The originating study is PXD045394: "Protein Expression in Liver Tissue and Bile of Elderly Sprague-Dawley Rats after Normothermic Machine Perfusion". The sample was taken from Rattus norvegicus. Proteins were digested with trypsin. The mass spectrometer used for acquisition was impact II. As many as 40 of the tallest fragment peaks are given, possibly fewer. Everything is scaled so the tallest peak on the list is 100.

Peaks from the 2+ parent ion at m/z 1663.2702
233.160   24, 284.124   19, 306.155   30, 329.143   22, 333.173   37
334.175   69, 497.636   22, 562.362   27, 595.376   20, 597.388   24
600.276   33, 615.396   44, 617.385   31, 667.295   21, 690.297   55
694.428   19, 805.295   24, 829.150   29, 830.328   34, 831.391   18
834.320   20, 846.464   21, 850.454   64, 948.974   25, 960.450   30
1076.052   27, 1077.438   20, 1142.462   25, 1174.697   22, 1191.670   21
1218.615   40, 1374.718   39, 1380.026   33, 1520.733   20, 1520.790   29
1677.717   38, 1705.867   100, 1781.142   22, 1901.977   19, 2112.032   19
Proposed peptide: MTEAQEDGQSTSELIGQFGVGFYSAFLVADK
Assignment confidence: 0.60
Not ruled out: -
Measured neutral mass: 3324.526 Da
Peak annotations:
- y3, 333.173
- y8, 850.454
- y14, 1520.790
- y16, 1705.867
- b7, 805.295
- b16, 1677.717
- internal EAQ, 329.143